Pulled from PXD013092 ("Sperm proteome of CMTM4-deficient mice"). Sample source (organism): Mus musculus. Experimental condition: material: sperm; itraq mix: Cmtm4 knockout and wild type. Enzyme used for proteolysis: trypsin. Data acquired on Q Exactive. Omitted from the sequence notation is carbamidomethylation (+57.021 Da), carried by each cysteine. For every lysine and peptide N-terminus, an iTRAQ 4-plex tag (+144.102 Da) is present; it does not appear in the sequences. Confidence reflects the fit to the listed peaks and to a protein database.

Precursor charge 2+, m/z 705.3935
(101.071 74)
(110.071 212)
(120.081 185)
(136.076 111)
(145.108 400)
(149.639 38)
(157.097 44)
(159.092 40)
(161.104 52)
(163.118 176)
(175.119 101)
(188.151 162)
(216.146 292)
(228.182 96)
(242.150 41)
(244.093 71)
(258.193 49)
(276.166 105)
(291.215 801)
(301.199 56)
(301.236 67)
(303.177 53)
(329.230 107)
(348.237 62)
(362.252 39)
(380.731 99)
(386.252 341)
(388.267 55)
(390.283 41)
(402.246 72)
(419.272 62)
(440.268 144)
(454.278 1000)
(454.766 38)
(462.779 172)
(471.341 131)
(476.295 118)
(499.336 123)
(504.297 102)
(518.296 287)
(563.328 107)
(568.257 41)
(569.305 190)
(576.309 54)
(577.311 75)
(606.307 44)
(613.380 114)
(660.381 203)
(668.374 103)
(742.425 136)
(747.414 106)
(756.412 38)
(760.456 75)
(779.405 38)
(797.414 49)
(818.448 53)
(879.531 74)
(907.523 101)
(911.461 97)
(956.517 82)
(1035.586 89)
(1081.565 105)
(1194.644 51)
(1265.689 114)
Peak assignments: 291.215 = y1 | 454.278 = y2 | 569.305 = y3 | 668.374 = y4 | 797.414 = y5 | 911.461 = y6 | 1081.565 = y8 | 1194.644 = y9 | 216.146 = b1 | 329.230 = b2 | 386.252 = b3 | 499.336 = b4 | 613.380 = b5 | 742.425 = b6 | 956.517 = b8 | 779.405 = y5-H2O | 188.151 = a1 | 301.236 = a2 | 471.341 = a4 | 244.093 = int(NE) | 136.076 = imm(Y) | 145.108 = intact tag
Peptide call: ALGLNEVDYK
Posterior probability: 99%
Theoretical neutral mass: 1408.7806 Da
Error: -5.8 ppm
Explained intensity: 55%
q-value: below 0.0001
Protein: Unconventional myosin-VI (Myo6, Q64331)
Protein positions: 741-750
Organism: Mus musculus
Measured neutral mass: 1408.772 Da
Order not fixed by the main ion series: none